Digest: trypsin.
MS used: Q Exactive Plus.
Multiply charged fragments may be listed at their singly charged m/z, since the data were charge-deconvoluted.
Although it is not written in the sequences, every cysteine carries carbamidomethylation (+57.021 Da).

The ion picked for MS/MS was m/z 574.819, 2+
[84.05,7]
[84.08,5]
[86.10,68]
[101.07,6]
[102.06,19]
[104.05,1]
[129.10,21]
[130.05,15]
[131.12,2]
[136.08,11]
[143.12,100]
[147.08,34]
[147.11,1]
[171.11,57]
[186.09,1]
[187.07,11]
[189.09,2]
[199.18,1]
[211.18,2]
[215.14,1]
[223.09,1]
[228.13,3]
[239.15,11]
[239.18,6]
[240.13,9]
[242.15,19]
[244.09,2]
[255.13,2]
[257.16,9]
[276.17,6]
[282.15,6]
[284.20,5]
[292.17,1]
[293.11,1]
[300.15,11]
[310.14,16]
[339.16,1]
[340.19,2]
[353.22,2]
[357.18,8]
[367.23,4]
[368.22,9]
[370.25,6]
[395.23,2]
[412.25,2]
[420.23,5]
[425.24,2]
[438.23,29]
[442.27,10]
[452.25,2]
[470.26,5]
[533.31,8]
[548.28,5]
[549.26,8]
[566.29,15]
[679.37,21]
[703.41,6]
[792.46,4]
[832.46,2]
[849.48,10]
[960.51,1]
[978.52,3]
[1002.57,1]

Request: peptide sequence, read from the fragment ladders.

In neutral form, the 2+ precursor at m/z 574.819 has a mass of 1147.623 Da.

Reading the y ions from the C-terminus, with water plus a proton (19.018) as the start:
y1 147.08: +128.06 = Q
y2 310.14: +163.06 = Y
y3 438.23: +128.09 = K
y4 566.29: +128.06 = Q
y5 679.37: +113.08 = L/I
y6 792.46: +113.09 = L/I
y7 849.48: +57.02 = G
y8 978.52: +129.04 = E
What remains between the final y ion and the whole peptide (MH+)? 170.11 = possibly A + V, or G + L/I (order not shown)

b ions: N-terminus first, starting mass one proton (1.007):
b2 171.11: +170.10 = possibly A + V, or G + L/I (order not shown)
b3 300.15: +129.04 = E
b4 357.18: +57.03 = G
b5 470.26: +113.08 = L/I
b ion 1002.57: +532.31 = a gap, left open
Beyond the last b ion, up to the whole peptide (MH+, less water): 128.05 = Q

Reading, N- to C-terminus: [170.10]EGLLQKYQ (unresolved stretches are given as masses). Leu and Ile weigh the same, so both are written L.

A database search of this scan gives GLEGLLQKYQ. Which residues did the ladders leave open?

- GL: calculated 170.106, observed 170.10
The peptide's calculated mass is 1147.624 Da.

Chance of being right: 99%
Peak labels:
* 84.05 = imm. E-H2O
* 84.08 = imm. K-NH3
* 86.10 = imm. L/I
* 101.07 = imm. Q
* 102.06 = imm. E
* 130.05 = y1-NH3
* 136.08 = imm. Y
* 143.12 = a2
* 147.08 = y1
* 171.11 = b2
* 187.07 = int EG
* 242.15 = int LQ
* 257.16 = int QK
* 282.15 = b3-H2O
* 284.20 = int GLL
* 292.17 = int KY
* 293.11 = y2-NH3
* 300.15 = b3
* 310.14 = y2
* 339.16 = b4-H2O
* 340.19 = y5(2+)
* 357.18 = b4
* 370.25 = int LQK
* 412.25 = int GLLQ
* 420.23 = y3-H2O
* 438.23 = y3
* 442.27 = a5
* 452.25 = b5-H2O
* 470.26 = b5
* 533.31 = int LQKY
* 548.28 = y4-H2O
* 549.26 = y4-NH3
* 566.29 = y4
* 679.37 = y5
* 792.46 = y6
* 832.46 = y7-NH3
* 849.48 = y7
* 960.51 = y8-H2O
* 978.52 = y8
* 1002.57 = b9